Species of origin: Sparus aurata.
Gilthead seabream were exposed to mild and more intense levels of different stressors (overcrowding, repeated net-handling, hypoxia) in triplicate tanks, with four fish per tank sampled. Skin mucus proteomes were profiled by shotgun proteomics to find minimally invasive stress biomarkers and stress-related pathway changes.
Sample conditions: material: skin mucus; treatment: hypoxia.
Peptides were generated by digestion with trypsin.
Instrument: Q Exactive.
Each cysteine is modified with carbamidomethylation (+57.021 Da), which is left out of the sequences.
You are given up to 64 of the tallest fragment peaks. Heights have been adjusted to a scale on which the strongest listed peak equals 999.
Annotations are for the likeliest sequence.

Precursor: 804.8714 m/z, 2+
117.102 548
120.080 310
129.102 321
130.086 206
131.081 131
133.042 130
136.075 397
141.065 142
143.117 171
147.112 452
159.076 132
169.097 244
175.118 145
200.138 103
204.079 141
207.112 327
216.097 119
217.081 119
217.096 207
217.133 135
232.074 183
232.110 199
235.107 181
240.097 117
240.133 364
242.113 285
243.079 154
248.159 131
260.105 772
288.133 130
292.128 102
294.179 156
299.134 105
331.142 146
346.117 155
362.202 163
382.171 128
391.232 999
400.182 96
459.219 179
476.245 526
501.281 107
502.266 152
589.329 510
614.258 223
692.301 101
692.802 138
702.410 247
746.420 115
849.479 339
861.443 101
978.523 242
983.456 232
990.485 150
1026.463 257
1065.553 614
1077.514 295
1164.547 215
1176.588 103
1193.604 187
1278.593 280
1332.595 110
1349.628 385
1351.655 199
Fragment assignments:
y1 +K 147.112
y2 +F 294.179
y3 +P 391.232
y6 +NLQ 746.420
y7 +D 861.443
y8 +E 990.485
y9 +S 1077.514
y10 +S 1164.547
y11 +N 1278.593
y12 +A 1349.628
b2 +VC 260.105
b3 +A 331.142
y1-H2O 129.102
y1-NH3 130.086
y4-H2O 501.281
y4-NH3 502.266
y12-NH3 1332.595
a2 232.110
int(CAN) 346.117
Imm-F 120.080
Imm-C(cam) 133.042
Match: VCANSSEDNLQPFK, probability 0.99
PTMs: only the fixed ones
Chemical formula: C67H105N19O25S
Theoretical neutral mass: 1607.7250 Da
Share of listed intensity explained: 38%
Measured neutral mass: 1607.728 Da
Order not shown by the fragments: V1-C2, N9-Q11